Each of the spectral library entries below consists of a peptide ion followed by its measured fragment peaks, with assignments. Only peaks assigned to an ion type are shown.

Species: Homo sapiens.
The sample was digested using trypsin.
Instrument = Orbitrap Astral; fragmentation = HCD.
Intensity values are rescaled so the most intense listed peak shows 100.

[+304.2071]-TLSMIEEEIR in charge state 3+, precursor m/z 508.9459
175.118(13) = y1
271.174(26) = y2-NH3
288.205(57) = y2
372.173(26) = int IEE
378.270(12) = a1
406.261(32) = b1
417.242(11) = y3
491.349(14) = a2
501.215(11) = int IEEE
519.347(46) = b2
546.287(51) = y4
588.365(37) = b3-H2O
606.375(100) = b3
657.315(23) = y5-H2O
675.326(93) = y5
719.407(44) = b4-H2O
737.423(45) = b4
788.408(10) = y6
850.499(17) = b5
979.550(13) = b6
Confidence: firm

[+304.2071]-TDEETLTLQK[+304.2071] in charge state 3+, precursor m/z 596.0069
281.679(6) = y2-NH3²⁺
305.216(29) = tag ion
451.320(100) = y1
521.290(27) = b2
562.352(28) = y2-NH3
579.380(51) = y2
650.333(53) = b3
692.457(25) = y3
779.372(46) = b4
852.422(11) = a5
862.410(34) = b5-H2O
880.417(33) = b5
993.499(12) = b6
1076.547(13) = b7-H2O
Confidence: firm

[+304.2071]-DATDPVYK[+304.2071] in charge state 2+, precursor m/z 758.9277
136.076(11) = Y immonium
305.215(23) = tag ion
420.239(29) = b1
451.323(43) = y1
592.330(25) = b3
614.386(30) = y2
707.352(100) = b4
810.505(78) = y4
1066.542(23) = b7
1097.614(18) = y7
Confidence: good

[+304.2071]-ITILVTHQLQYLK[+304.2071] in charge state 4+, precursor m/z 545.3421
110.071(13) = H immonium
136.075(48) = Y immonium
305.213(6) = tag ion
370.206(9) = int QLQ
451.320(100) = y1
466.241(6) = int VTHQ
519.349(15) = b2
541.846(11) = b7²⁺
564.404(21) = y2
605.876(10) = b8²⁺
632.431(18) = b3
653.416(6) = b9-H2O²⁺
717.932(11) = b10-NH3²⁺
726.449(26) = b10²⁺
745.516(8) = b4
945.620(9) = b6
Confidence: firm